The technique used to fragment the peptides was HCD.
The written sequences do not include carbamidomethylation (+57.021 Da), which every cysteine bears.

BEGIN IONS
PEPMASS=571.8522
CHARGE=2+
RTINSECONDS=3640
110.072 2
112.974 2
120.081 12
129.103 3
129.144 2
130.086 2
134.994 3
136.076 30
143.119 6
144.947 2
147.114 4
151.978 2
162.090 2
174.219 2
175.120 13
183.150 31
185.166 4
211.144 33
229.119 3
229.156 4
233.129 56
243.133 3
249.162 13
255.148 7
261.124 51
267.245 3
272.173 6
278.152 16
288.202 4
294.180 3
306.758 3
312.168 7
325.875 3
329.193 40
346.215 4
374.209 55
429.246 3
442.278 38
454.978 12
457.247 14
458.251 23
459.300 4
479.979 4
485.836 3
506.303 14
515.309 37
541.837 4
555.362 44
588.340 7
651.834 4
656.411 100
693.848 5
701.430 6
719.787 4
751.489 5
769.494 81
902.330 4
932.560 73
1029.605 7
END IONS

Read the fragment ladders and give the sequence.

Given a precursor m/z of 571.8522 and a charge of 2+, the neutral mass equals 1141.690 Da.

The y series goes from the C-terminus, and its starting value is water plus a proton (19.018):
y1 175.120: +156.102 = R
y3 329.193: +154.073 = a gap that may be G + P (this step gives no order)
y4 442.278: +113.085 = L/I
y5 555.362: +113.084 = L/I
y6 656.411: +101.049 = T
y7 769.494: +113.083 = L/I
y8 932.560: +163.066 = Y
y9 1029.605: +97.045 = P
From the final y ion to the full peptide (MH+): 113.09 = L/I

Stepping through the b ions from the N-terminus, beginning from a proton (1.007):
b2 211.144: +210.137 = a gap that may be L/I + P (this step gives no order)
b3 374.209: +163.065 = Y
b5 588.340: +214.131 = a gap that may be L/I + T (this step gives no order)
b6 701.430: +113.090 = L/I

These singly charged ions give only part of the sequence: LPYLTLL{154.073}R. I and L are not distinguished.

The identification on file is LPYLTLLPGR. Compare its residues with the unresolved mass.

Gap 154.073 -> PG (154.074)
Whole peptide: calculated 1141.686 Da, measured 1141.690.

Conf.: confident, 98%
Interpreted peaks: 656.411 y6; 769.494 y7; 932.560 y8; 233.129 internal PY-CO; 374.209 b3; 261.124 internal PY; 555.362 y5; 329.193 y3; 442.278 y4; 515.309 y9 2+; 211.144 b2; 183.150 a2; 136.076 imm(Y); 506.303 y9-H2O 2+; 175.120 y1; 1029.605 y9; 588.340 b5; 312.168 y3-NH3; 701.430 b6; 751.489 y7-H2O; 346.215 a3